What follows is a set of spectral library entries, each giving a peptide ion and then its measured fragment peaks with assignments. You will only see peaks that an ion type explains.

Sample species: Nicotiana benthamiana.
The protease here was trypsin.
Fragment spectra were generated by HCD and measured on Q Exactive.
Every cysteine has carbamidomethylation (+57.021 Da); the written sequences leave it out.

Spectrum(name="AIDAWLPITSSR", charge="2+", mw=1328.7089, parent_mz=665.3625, mass_to_charge=np.array([157.133, 159.091, 175.119, 183.149, 185.128, 187.070, 201.123, 211.143, 215.138, 229.118, 300.155, 312.191, 330.686, 343.197, 371.191, 373.150, 433.205, 450.229, 486.235, 529.276, 539.258, 557.271, 563.316, 642.360, 643.343, 660.366, 670.354, 755.434, 773.450, 959.529, 1030.566, 1145.592]), rel=np.array([23, 9, 3, 2, 11, 1, 2, 2, 2, 2, 24, 1, 2, 3, 13, 10, 2, 2, 6, 7, 1, 12, 1, 3, 4, 100, 4, 2, 40, 31, 11, 28]), assignment=["a2", "immonium W", "y1", "internal LP-28", "b2", "internal DA", "internal ID-28", "internal LP", "internal IT", "internal ID", "b3", "internal PIT", "y6^2", "a4", "b4", "internal DAW", "y4-17", "y4", "internal IDAW", "a5", "b5-18", "b5", "y5", "y6-18", "y6-17", "y6", "b6", "y7-18", "y7", "y8", "y9", "y10"])
Match confidence: near certain, 99%

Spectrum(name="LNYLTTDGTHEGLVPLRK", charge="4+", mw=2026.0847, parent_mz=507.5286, mass_to_charge=np.array([200.139, 211.107, 228.134, 257.178, 367.243, 391.197, 416.297, 513.350, 524.817, 603.849, 612.416, 661.365, 711.890, 725.503, 753.405, 753.908, 762.410, 782.524, 818.956, 911.565, 1048.631]), rel=np.array([7, 16, 45, 20, 5, 22, 8, 100, 11, 16, 14, 29, 28, 5, 8, 8, 52, 25, 13, 17, 5]), assignment=["a2", "b2-17", "b2", "y4^2", "internal PLR", "b3", "y3", "y4", "y9^2", "y11^2", "y5", "y12^2", "y13^2", "y6", "y14-18^2", "y14-18^2 13C", "y14^2", "y7", "y15^2", "y8", "y9"])
Match confidence: near certain, 99%

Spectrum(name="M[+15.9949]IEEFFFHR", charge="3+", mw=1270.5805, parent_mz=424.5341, mass_to_charge=np.array([156.591, 157.108, 175.118, 233.131, 312.177, 459.245, 602.283, 606.315, 753.385, 882.420]), rel=np.array([16, 14, 85, 37, 60, 100, 27, 36, 26, 20]), assignment=["y2^2", "y1-18", "y1", "a2", "y2", "y3", "b5-64", "y4", "y5", "y6"])
Match confidence: near certain, 99%

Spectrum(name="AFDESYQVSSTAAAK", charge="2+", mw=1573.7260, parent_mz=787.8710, mass_to_charge=np.array([191.118, 217.081, 219.113, 235.108, 245.076, 263.103, 332.109, 334.140, 360.226, 392.148, 461.271, 548.296, 635.336, 734.407, 845.433, 862.464, 1025.538, 1112.555, 1241.607, 1356.622]), rel=np.array([66, 13, 38, 17, 28, 20, 27, 46, 18, 19, 22, 16, 100, 82, 31, 69, 66, 72, 29, 44]), assignment=["a2", "internal ES", "b2", "internal FD-28", "internal DE", "internal FD", "internal DES", "b3", "y4", "internal FDE", "y5", "y6", "y7", "y8", "y9-17", "y9", "y10", "y11", "y12", "y13"])
Match confidence: near certain, 99%

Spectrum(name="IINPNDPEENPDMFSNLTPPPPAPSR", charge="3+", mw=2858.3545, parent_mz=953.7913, mass_to_charge=np.array([175.119, 195.112, 199.180, 202.082, 212.102, 213.087, 215.138, 227.175, 228.134, 312.676, 315.165, 327.129, 341.218, 344.125, 349.149, 359.203, 361.202, 409.728, 416.214, 441.172, 460.255, 470.186, 491.192, 527.292, 553.226, 624.345, 667.341, 682.264, 692.269, 721.397, 800.437, 801.429, 818.450, 893.441, 919.500, 1022.473, 1032.585, 1088.504, 1136.519, 1146.627, 1233.657, 1348.598, 1479.636, 1626.717]), rel=np.array([3, 3, 5, 1, 2, 4, 1, 6, 3, 10, 1, 8, 8, 2, 1, 6, 12, 32, 1, 8, 3, 3, 1, 6, 1, 13, 11, 6, 2, 15, 1, 2, 100, 1, 25, 4, 4, 2, 8, 3, 4, 5, 4, 1]), assignment=["y1", "internal PP", "a2", "internal SN", "internal NP", "internal DP", "internal LT", "b2", "internal IN", "y6^2", "internal SNL", "internal PND", "b3", "internal PDM", "internal FSN", "y3", "y7^2", "y8^2", "internal SNLT", "internal NPND", "y9^2", "internal PEEN", "internal PDMF", "y5", "internal PNDPE", "y6", "b6", "internal PNDPEE", "internal PDMFSN", "y7", "y8-18", "y8-17", "y8", "b8", "y9", "b9", "y10", "y20-17^2", "b10", "y11", "y12", "b12", "b13", "b14"])
Match confidence: near certain, 99%